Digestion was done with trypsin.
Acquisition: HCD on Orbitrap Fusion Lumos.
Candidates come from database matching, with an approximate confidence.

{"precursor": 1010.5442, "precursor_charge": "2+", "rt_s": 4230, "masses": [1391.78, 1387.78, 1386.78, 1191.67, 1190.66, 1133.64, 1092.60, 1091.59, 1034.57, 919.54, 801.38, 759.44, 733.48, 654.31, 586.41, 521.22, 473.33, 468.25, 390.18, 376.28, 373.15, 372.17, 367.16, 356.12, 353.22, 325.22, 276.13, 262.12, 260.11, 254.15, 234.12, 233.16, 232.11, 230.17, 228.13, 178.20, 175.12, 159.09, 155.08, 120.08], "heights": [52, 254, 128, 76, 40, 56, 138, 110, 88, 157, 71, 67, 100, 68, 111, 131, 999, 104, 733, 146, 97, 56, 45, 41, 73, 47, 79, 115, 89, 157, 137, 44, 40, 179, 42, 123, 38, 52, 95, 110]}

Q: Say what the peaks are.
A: 376.28 = y(1) +K(tmt), 473.33 = y(2) +P, 586.41 = y(3) +L, 733.48 = y(4) +F, 919.54 = y(6) +GE, 1034.57 = y(7) +D, 1133.64 = y(8) +V, 1386.78 = y(11) +PGV, 262.12 = b(2) +NF, 390.18 = b(3) +Q, 521.22 = b(4) +M, 372.17 = b(3)-H2O, 373.15 = b(3)-NH3, 234.12 = a(2), 155.08 = internal-PG, 232.11 = internal-QM-CO, 254.15 = internal-PGV, 260.11 = internal-QM, 276.13 = internal-FQ, 353.22 = internal-PGVV, 468.25 = internal-PGVVD, 120.08 = Imm-F, 230.17 = whole tag

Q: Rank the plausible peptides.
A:
  NFQMIPGVVDGEFLPK(tmt) - 99%

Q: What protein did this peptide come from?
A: Carboxylic ester hydrolase (Ces2g, E9PV38), residues 307 to 322.

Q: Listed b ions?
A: b2, b3 and b4.

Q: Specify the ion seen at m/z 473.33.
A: m/z 473.33, ion y(2), the last 2 residues (PK), charge 1+.

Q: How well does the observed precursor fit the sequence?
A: We calculate m/z 1010.5424, so the error is +1.8 ppm.